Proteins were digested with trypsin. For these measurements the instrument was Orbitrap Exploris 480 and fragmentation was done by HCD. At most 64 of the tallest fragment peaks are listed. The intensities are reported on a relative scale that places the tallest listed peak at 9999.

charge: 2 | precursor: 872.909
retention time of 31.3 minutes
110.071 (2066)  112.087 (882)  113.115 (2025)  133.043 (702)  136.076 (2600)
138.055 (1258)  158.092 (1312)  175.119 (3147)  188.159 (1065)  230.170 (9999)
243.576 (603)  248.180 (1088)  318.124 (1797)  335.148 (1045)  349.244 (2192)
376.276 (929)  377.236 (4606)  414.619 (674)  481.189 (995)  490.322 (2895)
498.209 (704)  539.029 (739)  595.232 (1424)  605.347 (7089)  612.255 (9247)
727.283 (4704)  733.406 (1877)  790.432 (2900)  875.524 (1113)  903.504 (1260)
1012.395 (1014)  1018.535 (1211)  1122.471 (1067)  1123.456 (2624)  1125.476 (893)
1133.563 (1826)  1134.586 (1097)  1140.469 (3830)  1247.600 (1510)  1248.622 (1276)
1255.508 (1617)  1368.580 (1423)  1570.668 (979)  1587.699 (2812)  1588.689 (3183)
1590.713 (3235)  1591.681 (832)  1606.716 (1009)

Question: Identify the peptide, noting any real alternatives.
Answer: (tmt)-FLDQGLDDNYC(cam)R 0.99

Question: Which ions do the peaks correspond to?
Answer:
y1	175.119
y2	335.148
y3	498.209
y4	612.255
y5	727.283
y8	1012.395
y9	1140.469
y10	1255.508
y11	1368.580
b1	377.236
b2	490.322
b3	605.347
b4	733.406
b5	790.432
b6	903.504
b7	1018.535
b8	1133.563
b9	1247.600
y1-NH3	158.092
y2-NH3	318.124
y3-NH3	481.189
y4-NH3	595.232
y9-H2O	1122.471
y9-NH3	1123.456
a1	349.244
imm(R-NH3)	112.087
imm(C(cam))	133.043
imm(Y)	136.076
intact tag	230.170

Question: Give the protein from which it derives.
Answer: Putative macrophage stimulating 1-like protein (MST1L, Q2TV78), residues 200 to 211; it is shared, with other genes numbering 1.